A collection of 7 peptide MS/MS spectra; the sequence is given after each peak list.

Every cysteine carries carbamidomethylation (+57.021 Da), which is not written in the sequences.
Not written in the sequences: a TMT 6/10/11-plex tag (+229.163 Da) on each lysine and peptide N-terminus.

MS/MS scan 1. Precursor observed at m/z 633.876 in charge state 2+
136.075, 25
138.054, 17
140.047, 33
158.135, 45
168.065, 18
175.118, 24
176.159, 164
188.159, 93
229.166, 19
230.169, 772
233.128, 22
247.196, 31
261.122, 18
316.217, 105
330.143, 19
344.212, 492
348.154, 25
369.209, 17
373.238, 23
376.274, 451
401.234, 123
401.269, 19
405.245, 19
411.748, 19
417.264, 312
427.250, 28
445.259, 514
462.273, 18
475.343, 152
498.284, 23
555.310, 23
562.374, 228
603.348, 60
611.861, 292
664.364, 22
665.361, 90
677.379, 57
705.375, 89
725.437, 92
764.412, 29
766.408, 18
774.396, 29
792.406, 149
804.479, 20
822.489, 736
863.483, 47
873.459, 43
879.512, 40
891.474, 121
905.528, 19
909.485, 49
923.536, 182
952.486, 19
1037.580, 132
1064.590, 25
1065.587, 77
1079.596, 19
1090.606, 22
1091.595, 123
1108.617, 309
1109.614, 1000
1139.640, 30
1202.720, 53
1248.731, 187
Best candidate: NTPYSVK
Confidence: 99%
Alternative assignments: none
Monoisotopic mass: 1265.7385 Da
Matched intensity: 60%
Bonds covered: 6 of 6
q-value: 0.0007
Order not shown by the fragments: none
Peak identities:
136.075, 25 immonium Y
138.054, 17 ?
140.047, 33 ?
158.135, 45 ?
168.065, 18 ?
175.118, 24 ?
176.159, 164 ?
188.159, 93 ?
229.166, 19 ?
230.169, 772 tag ion
233.128, 22 internal PY-CO
247.196, 31 ?
261.122, 18 internal PY
316.217, 105 a1
330.143, 19 internal PYS-H2O
344.212, 492 b1
348.154, 25 internal PYS
369.209, 17 ?
373.238, 23 ?
376.274, 451 y1
401.234, 123 ?
401.269, 19 ?
405.245, 19 ?
411.748, 19 y5++
417.264, 312 a2
427.250, 28 b2-H2O
445.259, 514 b2
462.273, 18 y6++
475.343, 152 y2
498.284, 23 ?
555.310, 23 ?
562.374, 228 y3
603.348, 60 ?
611.861, 292 ?
664.364, 22 ?
665.361, 90 ?
677.379, 57 a4
705.375, 89 b4
725.437, 92 y4
764.412, 29 a5
766.408, 18 ?
774.396, 29 b5-H2O
792.406, 149 b5
804.479, 20 y5-H2O
822.489, 736 y5
863.483, 47 a6
873.459, 43 b6-H2O
879.512, 40 ?
891.474, 121 b6
905.528, 19 y6-H2O
909.485, 49 ?
923.536, 182 y6
952.486, 19 ?
1037.580, 132 ?
1064.590, 25 ?
1065.587, 77 ?
1079.596, 19 ?
1090.606, 22 ?
1091.595, 123 ?
1108.617, 309 ?
1109.614, 1000 ?
1139.640, 30 ?
1202.720, 53 ?
1248.731, 187 ?

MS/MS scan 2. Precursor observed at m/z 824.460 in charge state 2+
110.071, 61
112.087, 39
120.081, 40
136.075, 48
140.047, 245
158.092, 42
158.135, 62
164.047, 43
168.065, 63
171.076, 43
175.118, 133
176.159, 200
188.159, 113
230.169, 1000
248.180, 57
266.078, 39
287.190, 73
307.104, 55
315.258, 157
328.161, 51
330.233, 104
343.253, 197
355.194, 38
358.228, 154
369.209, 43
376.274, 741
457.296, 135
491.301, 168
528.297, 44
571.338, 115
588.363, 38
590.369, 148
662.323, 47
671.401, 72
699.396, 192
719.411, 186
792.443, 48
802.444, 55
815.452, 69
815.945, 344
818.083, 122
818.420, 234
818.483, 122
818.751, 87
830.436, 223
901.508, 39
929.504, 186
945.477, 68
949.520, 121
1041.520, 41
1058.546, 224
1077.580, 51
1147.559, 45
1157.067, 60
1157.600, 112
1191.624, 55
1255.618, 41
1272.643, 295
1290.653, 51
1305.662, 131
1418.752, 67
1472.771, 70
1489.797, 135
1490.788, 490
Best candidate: LNNQMVEVDK
Confidence: 99%
Alternative assignments: none
Monoisotopic mass: 1646.9067 Da
Matched intensity: 60%
Bonds covered: 9 of 9
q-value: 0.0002
Order not shown by the fragments: none
Peak identities:
110.071, 61 ?
112.087, 39 ?
120.081, 40 ?
136.075, 48 ?
140.047, 245 ?
158.092, 42 ?
158.135, 62 ?
164.047, 43 ?
168.065, 63 ?
171.076, 43 ?
175.118, 133 ?
176.159, 200 ?
188.159, 113 ?
230.169, 1000 tag ion
248.180, 57 ?
266.078, 39 ?
287.190, 73 ?
307.104, 55 ?
315.258, 157 a1
328.161, 51 ?
330.233, 104 ?
343.253, 197 b1
355.194, 38 ?
358.228, 154 ?
369.209, 43 ?
376.274, 741 y1
457.296, 135 b2
491.301, 168 y2
528.297, 44 ?
571.338, 115 b3
588.363, 38 ?
590.369, 148 y3
662.323, 47 ?
671.401, 72 a4
699.396, 192 b4
719.411, 186 y4
792.443, 48 ?
802.444, 55 a5
815.452, 69 precursor-H2O++
815.945, 344 precursor-NH3++
818.083, 122 ?
818.420, 234 ?
818.483, 122 y5
818.751, 87 ?
830.436, 223 b5
901.508, 39 a6
929.504, 186 b6
945.477, 68 ?
949.520, 121 y6
1041.520, 41 b7-NH3
1058.546, 224 b7
1077.580, 51 y7
1147.559, 45 ?
1157.067, 60 ?
1157.600, 112 ?
1191.624, 55 y8
1255.618, 41 b9-NH3
1272.643, 295 b9
1290.653, 51 ?
1305.662, 131 y9
1418.752, 67 ?
1472.771, 70 ?
1489.797, 135 ?
1490.788, 490 ?

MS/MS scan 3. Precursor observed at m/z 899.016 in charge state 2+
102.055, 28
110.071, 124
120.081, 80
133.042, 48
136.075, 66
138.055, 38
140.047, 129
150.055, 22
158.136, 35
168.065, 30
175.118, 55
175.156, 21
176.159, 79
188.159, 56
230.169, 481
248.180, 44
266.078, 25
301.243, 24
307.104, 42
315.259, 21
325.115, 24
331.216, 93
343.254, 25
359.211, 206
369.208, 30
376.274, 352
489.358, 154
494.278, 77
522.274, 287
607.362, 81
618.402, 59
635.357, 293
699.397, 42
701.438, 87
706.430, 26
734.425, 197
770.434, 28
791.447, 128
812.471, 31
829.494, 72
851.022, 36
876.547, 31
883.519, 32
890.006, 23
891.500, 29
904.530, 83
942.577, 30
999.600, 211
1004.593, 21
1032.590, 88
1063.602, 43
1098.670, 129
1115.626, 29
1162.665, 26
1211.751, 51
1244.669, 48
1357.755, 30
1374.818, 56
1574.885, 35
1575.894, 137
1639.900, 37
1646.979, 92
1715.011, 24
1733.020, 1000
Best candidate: EYIVGLQM(+15.99)EIK
Confidence: 99%
Alternative assignments: none
Monoisotopic mass: 1796.0160 Da
Matched intensity: 59%
Bonds covered: 10 of 10
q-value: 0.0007
Order not shown by the fragments: none
Peak identities:
102.055, 28 immonium E
110.071, 124 ?
120.081, 80 ?
133.042, 48 ?
136.075, 66 immonium Y
138.055, 38 ?
140.047, 129 ?
150.055, 22 ?
158.136, 35 ?
168.065, 30 ?
175.118, 55 ?
175.156, 21 ?
176.159, 79 ?
188.159, 56 ?
230.169, 481 tag ion
248.180, 44 ?
266.078, 25 ?
301.243, 24 ?
307.104, 42 ?
315.259, 21 ?
325.115, 24 ?
331.216, 93 a1
343.254, 25 ?
359.211, 206 b1
369.208, 30 ?
376.274, 352 y1
489.358, 154 y2
494.278, 77 a2
522.274, 287 b2
607.362, 81 a3
618.402, 59 y3
635.357, 293 b3
699.397, 42 ?
701.438, 87 y4-CH4SO
706.430, 26 a4
734.425, 197 b4
770.434, 28 ?
791.447, 128 b5
812.471, 31 ?
829.494, 72 y5-CH4SO
851.022, 36 ?
876.547, 31 ?
883.519, 32 ?
890.006, 23 precursor-H2O++
891.500, 29 ?
904.530, 83 b6
942.577, 30 y6-CH4SO
999.600, 211 y7-CH4SO
1004.593, 21 a7
1032.590, 88 b7
1063.602, 43 y7
1098.670, 129 y8-CH4SO
1115.626, 29 b8-CH4SO
1162.665, 26 y8
1211.751, 51 y9-CH4SO
1244.669, 48 b9-CH4SO
1357.755, 30 b10-CH4SO
1374.818, 56 y10-CH4SO
1574.885, 35 ?
1575.894, 137 ?
1639.900, 37 ?
1646.979, 92 ?
1715.011, 24 ?
1733.020, 1000 ?

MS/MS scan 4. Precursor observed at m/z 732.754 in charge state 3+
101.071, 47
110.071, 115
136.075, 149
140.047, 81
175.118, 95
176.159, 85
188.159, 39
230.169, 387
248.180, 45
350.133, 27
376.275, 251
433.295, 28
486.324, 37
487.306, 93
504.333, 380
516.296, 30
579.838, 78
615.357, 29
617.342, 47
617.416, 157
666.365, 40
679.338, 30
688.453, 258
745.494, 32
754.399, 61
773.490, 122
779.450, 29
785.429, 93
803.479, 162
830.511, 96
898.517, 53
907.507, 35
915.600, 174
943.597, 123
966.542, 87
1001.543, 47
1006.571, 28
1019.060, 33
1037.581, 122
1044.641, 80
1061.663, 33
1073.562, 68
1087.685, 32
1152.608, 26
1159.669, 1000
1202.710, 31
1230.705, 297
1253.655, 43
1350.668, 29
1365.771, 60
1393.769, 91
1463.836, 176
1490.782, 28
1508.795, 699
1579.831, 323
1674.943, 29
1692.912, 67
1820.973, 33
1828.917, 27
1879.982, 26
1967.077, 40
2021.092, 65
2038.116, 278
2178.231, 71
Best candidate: GKEGITDAYDAIQK
Confidence: 99%
Alternative assignments: none
Monoisotopic mass: 2195.2406 Da
Matched intensity: 73%
Bonds covered: 11 of 13
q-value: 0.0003
Order not shown by the fragments: G1-E3
Peak identities:
101.071, 47 immonium Q
110.071, 115 ?
136.075, 149 immonium Y
140.047, 81 ?
175.118, 95 ?
176.159, 85 ?
188.159, 39 ?
230.169, 387 tag ion
248.180, 45 ?
350.133, 27 internal DAY
376.275, 251 y1
433.295, 28 ?
486.324, 37 y2-H2O
487.306, 93 y2-NH3
504.333, 380 y2
516.296, 30 ?
579.838, 78 ?
615.357, 29 ?
617.342, 47 ?
617.416, 157 y3
666.365, 40 ?
679.338, 30 ?
688.453, 258 y4
745.494, 32 a3
754.399, 61 ?
773.490, 122 b3
779.450, 29 ?
785.429, 93 ?
803.479, 162 y5
830.511, 96 b4
898.517, 53 ?
907.507, 35 ?
915.600, 174 a5
943.597, 123 b5
966.542, 87 y6
1001.543, 47 ?
1006.571, 28 ?
1019.060, 33 ?
1037.581, 122 y7
1044.641, 80 b6
1061.663, 33 ?
1073.562, 68 ?
1087.685, 32 ?
1152.608, 26 y8
1159.669, 1000 b7
1202.710, 31 a8
1230.705, 297 b8
1253.655, 43 y9
1350.668, 29 ?
1365.771, 60 a9
1393.769, 91 b9
1463.836, 176 ?
1490.782, 28 b10-H2O
1508.795, 699 b10
1579.831, 323 b11
1674.943, 29 ?
1692.912, 67 b12
1820.973, 33 b13
1828.917, 27 ?
1879.982, 26 ?
1967.077, 40 ?
2021.092, 65 ?
2038.116, 278 ?
2178.231, 71 ?

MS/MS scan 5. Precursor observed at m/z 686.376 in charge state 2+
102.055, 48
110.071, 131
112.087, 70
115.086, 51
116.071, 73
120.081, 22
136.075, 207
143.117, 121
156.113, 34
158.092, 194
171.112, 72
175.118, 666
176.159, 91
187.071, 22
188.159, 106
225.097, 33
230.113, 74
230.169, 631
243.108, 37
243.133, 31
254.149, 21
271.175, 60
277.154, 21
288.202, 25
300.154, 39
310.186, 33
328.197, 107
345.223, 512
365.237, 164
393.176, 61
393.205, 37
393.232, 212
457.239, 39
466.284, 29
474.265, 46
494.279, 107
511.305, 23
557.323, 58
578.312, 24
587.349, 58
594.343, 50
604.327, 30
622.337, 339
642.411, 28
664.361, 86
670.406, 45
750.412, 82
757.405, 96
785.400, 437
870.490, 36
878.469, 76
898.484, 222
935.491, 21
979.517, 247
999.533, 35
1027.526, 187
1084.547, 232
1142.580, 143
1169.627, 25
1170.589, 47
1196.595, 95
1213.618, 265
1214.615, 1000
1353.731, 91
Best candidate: YTQYLEGIR
Confidence: 99%
Alternative assignments: none
Monoisotopic mass: 1370.7397 Da
Matched intensity: 68%
Bonds covered: 8 of 8
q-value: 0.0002
Order not shown by the fragments: none
Peak identities:
102.055, 48 immonium E
110.071, 131 ?
112.087, 70 immonium R-NH3
115.086, 51 ?
116.071, 73 ?
120.081, 22 ?
136.075, 207 immonium Y
143.117, 121 internal GI-CO
156.113, 34 ?
158.092, 194 y1-NH3
171.112, 72 internal GI
175.118, 666 y1
176.159, 91 ?
187.071, 22 internal EG
188.159, 106 ?
225.097, 33 ?
230.113, 74 internal TQ
230.169, 631 tag ion
243.108, 37 ?
243.133, 31 internal LE
254.149, 21 ?
271.175, 60 y2-NH3
277.154, 21 internal YL
288.202, 25 y2
300.154, 39 internal LEG
310.186, 33 ?
328.197, 107 y3-NH3
345.223, 512 y3
365.237, 164 a1
393.176, 61 internal TQY
393.205, 37 ?
393.232, 212 b1
457.239, 39 y4-NH3
466.284, 29 a2
474.265, 46 y4
494.279, 107 b2
511.305, 23 ?
557.323, 58 ?
578.312, 24 ?
587.349, 58 y5
594.343, 50 a3
604.327, 30 b3-H2O
622.337, 339 b3
642.411, 28 ?
664.361, 86 ?
670.406, 45 ?
750.412, 82 y6
757.405, 96 a4
785.400, 437 b4
870.490, 36 a5
878.469, 76 y7
898.484, 222 b5
935.491, 21 ?
979.517, 247 y8
999.533, 35 a6
1027.526, 187 b6
1084.547, 232 b7
1142.580, 143 ?
1169.627, 25 ?
1170.589, 47 ?
1196.595, 95 ?
1213.618, 265 ?
1214.615, 1000 ?
1353.731, 91 ?

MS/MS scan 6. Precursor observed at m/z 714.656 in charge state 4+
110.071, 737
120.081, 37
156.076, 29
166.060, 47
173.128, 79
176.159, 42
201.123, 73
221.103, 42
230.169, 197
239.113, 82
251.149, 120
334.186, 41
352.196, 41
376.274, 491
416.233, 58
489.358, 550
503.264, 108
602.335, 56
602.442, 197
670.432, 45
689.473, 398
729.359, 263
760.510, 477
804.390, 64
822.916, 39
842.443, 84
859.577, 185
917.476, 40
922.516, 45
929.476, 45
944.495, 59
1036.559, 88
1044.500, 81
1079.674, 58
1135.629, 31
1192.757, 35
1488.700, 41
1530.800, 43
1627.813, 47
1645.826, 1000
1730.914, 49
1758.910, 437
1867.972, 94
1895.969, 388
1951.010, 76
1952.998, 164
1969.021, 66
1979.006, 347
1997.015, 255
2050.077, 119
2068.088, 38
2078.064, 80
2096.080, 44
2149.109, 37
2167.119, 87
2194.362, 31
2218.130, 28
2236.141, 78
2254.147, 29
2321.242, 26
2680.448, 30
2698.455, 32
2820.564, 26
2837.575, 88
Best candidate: GESPELSDEKDIHTVASLLK
Confidence: 99%
Alternative assignments: none
Monoisotopic mass: 2854.5896 Da
Matched intensity: 86%
Bonds covered: 16 of 19
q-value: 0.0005
Order not shown by the fragments: G1-E2, P4-E5, E9-K10
Peak identities:
110.071, 737 immonium H
120.081, 37 ?
156.076, 29 ?
166.060, 47 ?
173.128, 79 internal LS-CO
176.159, 42 ?
201.123, 73 internal LS
221.103, 42 internal HT-H2O
230.169, 197 tag ion
239.113, 82 internal HT
251.149, 120 internal IH
334.186, 41 internal IHT-H2O
352.196, 41 internal IHT
376.274, 491 y1
416.233, 58 b2
489.358, 550 y2
503.264, 108 b3
602.335, 56 internal DEK
602.442, 197 y3
670.432, 45 ?
689.473, 398 y4
729.359, 263 b5
760.510, 477 y5
804.390, 64 ?
822.916, 39 ?
842.443, 84 b6
859.577, 185 y6
917.476, 40 ?
922.516, 45 ?
929.476, 45 b7
944.495, 59 ?
1036.559, 88 ?
1044.500, 81 b8
1079.674, 58 y8-H2O
1135.629, 31 ?
1192.757, 35 y9-H2O
1488.700, 41 ?
1530.800, 43 b10
1627.813, 47 b11-H2O
1645.826, 1000 b11
1730.914, 49 a12
1758.910, 437 b12
1867.972, 94 a13
1895.969, 388 b13
1951.010, 76 ?
1952.998, 164 ?
1969.021, 66 a14
1979.006, 347 b14-H2O
1997.015, 255 b14
2050.077, 119 ?
2068.088, 38 a15
2078.064, 80 b15-H2O
2096.080, 44 b15
2149.109, 37 b16-H2O
2167.119, 87 b16
2194.362, 31 ?
2218.130, 28 ?
2236.141, 78 b17-H2O
2254.147, 29 b17
2321.242, 26 ?
2680.448, 30 ?
2698.455, 32 ?
2820.564, 26 ?
2837.575, 88 ?

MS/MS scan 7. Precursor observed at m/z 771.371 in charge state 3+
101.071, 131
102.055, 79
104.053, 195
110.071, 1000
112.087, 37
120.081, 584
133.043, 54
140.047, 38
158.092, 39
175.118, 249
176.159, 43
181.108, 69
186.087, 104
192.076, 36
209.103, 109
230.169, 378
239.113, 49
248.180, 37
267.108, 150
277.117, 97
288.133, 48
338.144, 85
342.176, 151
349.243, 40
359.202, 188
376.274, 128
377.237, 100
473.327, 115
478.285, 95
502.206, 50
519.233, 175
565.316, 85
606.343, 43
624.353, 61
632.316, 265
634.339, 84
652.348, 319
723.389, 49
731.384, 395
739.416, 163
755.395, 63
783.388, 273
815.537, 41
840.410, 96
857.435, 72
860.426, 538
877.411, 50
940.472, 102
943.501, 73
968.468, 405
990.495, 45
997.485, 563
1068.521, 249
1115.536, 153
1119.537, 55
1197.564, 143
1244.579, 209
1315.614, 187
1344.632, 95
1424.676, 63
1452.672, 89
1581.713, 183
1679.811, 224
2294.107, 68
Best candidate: FTSSMGQFEAHEVLCPSR
Confidence: 99%
Alternative assignments: none
Monoisotopic mass: 2311.0928 Da
Matched intensity: 87%
Bonds covered: 16 of 17
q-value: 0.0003
Order not shown by the fragments: P16-S17
Peak identities:
101.071, 131 immonium Q
102.055, 79 immonium E
104.053, 195 immonium M
110.071, 1000 immonium H
112.087, 37 immonium R-NH3
120.081, 584 immonium F
133.043, 54 immonium C(cam)
140.047, 38 ?
158.092, 39 y1-NH3
175.118, 249 y1
176.159, 43 ?
181.108, 69 internal AH-CO
186.087, 104 internal GQ
192.076, 36 ?
209.103, 109 internal AH
230.169, 378 tag ion
239.113, 49 internal HE-CO
248.180, 37 ?
267.108, 150 internal HE
277.117, 97 internal FE
288.133, 48 ?
338.144, 85 internal EAH
342.176, 151 y3-NH3
349.243, 40 a1
359.202, 188 y3
376.274, 128 ?
377.237, 100 b1
473.327, 115 ?
478.285, 95 b2
502.206, 50 y4-NH3
519.233, 175 y4
565.316, 85 b3
606.343, 43 ?
624.353, 61 a4
632.316, 265 y5
634.339, 84 b4-H2O
652.348, 319 b4
723.389, 49 ?
731.384, 395 y6
739.416, 163 ?
755.395, 63 a5
783.388, 273 b5
815.537, 41 ?
840.410, 96 b6
857.435, 72 ?
860.426, 538 y7
877.411, 50 ?
940.472, 102 a7
943.501, 73 ?
968.468, 405 b7
990.495, 45 ?
997.485, 563 y8
1068.521, 249 y9
1115.536, 153 b8
1119.537, 55 ?
1197.564, 143 y10
1244.579, 209 b9
1315.614, 187 b10
1344.632, 95 y11
1424.676, 63 a11
1452.672, 89 b11
1581.713, 183 b12
1679.811, 224 ?
2294.107, 68 ?

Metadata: Organism: Nematostella vectensis. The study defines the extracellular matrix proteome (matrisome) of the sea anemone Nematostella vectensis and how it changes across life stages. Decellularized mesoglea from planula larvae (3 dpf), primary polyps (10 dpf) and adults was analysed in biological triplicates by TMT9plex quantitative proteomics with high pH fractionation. The peptides result from digestion with trypsin. The instrument in this experiment was Q Exactive.